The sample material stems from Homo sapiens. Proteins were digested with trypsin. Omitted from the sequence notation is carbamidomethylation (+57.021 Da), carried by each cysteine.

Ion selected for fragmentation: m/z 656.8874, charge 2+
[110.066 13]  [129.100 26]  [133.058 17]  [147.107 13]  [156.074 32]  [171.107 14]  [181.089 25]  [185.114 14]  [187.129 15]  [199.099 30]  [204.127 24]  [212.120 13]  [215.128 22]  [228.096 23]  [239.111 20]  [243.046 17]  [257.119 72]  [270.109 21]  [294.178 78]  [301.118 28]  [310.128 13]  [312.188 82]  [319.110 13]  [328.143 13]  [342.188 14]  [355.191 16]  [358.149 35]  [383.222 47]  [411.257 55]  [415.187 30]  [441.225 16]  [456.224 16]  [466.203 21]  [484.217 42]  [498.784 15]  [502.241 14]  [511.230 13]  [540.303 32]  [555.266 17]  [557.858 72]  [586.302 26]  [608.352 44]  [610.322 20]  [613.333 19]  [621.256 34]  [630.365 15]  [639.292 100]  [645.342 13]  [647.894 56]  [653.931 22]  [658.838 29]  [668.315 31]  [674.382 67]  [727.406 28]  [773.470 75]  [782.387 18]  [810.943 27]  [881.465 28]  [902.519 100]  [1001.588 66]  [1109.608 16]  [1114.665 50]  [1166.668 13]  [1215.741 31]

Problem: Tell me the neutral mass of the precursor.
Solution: 1311.760 Da, where the mass equals 2 times (m/z − 1.00728).

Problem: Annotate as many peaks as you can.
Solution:
* 147.107 = y1 +K
* 204.127 = y2 +G
* 674.382 = y6
* 773.470 = y7 +V
* 902.519 = y8 +E
* 1001.588 = y9 +V
* 1114.665 = y10 +L
* 1215.741 = y11 +T
* 608.352 = y11(2+)
* 312.188 = b3 +PTL
* 411.257 = b4 +V
* 540.303 = b5 +E
* 498.784 = b9(2+)
* 1109.608 = b10 +L
* 1166.668 = b11 +G
* 129.100 = y1-18
* 294.178 = b3-18
* 171.107 = a2
* 647.894 = p-18(2+)

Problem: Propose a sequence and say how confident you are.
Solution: PTLVEVSRNLGK
Confidence in the match: 99%

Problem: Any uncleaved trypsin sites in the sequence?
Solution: 1 in total, after R8.

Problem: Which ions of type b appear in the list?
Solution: b3, b4, b5, b9, b10 and b11.